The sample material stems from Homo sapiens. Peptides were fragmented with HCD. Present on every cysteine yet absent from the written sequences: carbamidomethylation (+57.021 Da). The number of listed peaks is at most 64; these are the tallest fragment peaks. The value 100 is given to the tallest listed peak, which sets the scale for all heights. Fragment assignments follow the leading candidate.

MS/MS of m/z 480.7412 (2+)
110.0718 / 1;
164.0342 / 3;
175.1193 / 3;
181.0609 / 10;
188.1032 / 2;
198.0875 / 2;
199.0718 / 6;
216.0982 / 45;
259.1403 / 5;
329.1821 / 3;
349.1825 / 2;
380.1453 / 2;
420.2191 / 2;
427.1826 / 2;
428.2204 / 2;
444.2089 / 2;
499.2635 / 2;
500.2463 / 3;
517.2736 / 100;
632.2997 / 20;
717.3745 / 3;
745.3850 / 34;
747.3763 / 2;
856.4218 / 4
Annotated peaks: y1 = 175.12 | y3 = 349.18 | y4 = 420.22 | y5 = 517.27 | y5++ = 259.14 | y6 = 632.30 | y7 = 745.39 | b2 = 216.10 | b3 = 329.18 | b4 = 444.21 | y5-H2O = 499.26 | y5-NH3 = 500.25 | y8-NH3 = 856.42 | y8-H2O++ = 428.22 | b2-H2O = 198.09 | b2-NH3 = 199.07 | b4-NH3 = 427.18 | a2 = 188.10
Putative IDs:
- SQLDPASSR (0.99)
Elemental formula: C38H65N13O16 | Mass error: +0.6 ppm | Matched intensity: 92% | Bonds covered: 6 of 8 | Source protein: Reticulophagy regulator 3 (RETREG3, Q86VR2) | Position in protein: 456-464 | Taxon: Homo sapiens | Neutral mass: 959.468 Da